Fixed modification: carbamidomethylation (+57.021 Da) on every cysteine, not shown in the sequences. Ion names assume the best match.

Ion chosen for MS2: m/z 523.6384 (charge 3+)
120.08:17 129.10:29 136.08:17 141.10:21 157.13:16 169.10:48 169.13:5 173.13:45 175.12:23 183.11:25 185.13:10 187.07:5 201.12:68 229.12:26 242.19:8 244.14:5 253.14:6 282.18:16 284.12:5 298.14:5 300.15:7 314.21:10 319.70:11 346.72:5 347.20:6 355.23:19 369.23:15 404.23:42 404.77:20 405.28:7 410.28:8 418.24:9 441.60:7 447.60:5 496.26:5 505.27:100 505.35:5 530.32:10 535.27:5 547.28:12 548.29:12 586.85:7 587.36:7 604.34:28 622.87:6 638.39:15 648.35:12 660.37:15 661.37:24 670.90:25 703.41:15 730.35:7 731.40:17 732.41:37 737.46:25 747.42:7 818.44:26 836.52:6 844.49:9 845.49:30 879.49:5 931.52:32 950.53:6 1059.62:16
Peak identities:
internal-PA-CO 141.10
internal-AI-CO 157.13
internal-PA 169.10
y1 175.12
internal-AI 185.13
a2 201.12
b2 229.12
internal-IK 242.19
y5-H2O(2+) 244.14
y5(2+) 253.14
internal-PAI 282.18
internal-DPA 284.12
b6(2+) 319.70
y3 347.20
y4 404.23
internal-PAIK 410.28
y13(3+) 447.60
y5 505.27
y10(2+) 530.32
y11(2+) 586.85
y11(2+) M+1 587.36
y6 604.34
b6 638.39
y13(2+) 670.90
y7 703.41
y8 818.44
y9 931.52
y10 1059.62
Plausible peptides: {"LDPAIKLDVVTGTAR": "very strong"}
Mods: none
Explained intensity: 55%
Bonds covered: 11 of 14
Source protein: 3-oxoacyl-[acyl-carrier-protein] synthase 1 (Beta-ketoacyl-ACP synthase 1) (KAS 1) (fabF, Q0RJL7)
Precursor neutral mass: 1567.893 Da
Residues the ladder does not order: L1-D2, P3-A4, T13-A14

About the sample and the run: Organism of origin: Frankia alni ACN14a. Sample details: strain: ACN14a. Digested with trypsin. What were the spectra measured on? Q Exactive.